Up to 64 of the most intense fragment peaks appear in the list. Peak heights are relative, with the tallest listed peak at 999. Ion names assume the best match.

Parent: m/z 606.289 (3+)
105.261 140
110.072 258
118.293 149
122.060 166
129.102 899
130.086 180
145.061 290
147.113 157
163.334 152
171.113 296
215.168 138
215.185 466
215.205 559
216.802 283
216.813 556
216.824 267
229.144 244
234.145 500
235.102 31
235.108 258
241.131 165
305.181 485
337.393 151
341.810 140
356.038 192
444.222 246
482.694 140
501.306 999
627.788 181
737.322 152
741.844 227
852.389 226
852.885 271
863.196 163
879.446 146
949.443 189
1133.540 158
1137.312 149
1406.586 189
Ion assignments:
110.072,imm H
129.102,y1-H2O
130.086,y1-NH3
147.113,y1
171.113,b2
234.145,y2
305.181,y3
501.306,y5
627.788,y11-H2O++
741.844,y13-NH3++
852.389,y15++
852.885,y15++ 13C
Matches:
- IGM(ox)QVEDHQFDPVASK, 0.85
Monoisotopic mass: 1815.8461 Da
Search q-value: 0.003
Peptide ends: one end was not made by the enzyme

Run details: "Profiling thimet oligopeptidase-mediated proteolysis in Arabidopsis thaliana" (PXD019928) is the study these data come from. Sample species: Arabidopsis thaliana. Sample details: strain: Col-0; material: leaf (rosette); time: 6 weeks; extract: TCA/acetone extract, SCX peptide enrichment. The enzyme used for digestion was trypsin. Run on Q Exactive HF-X.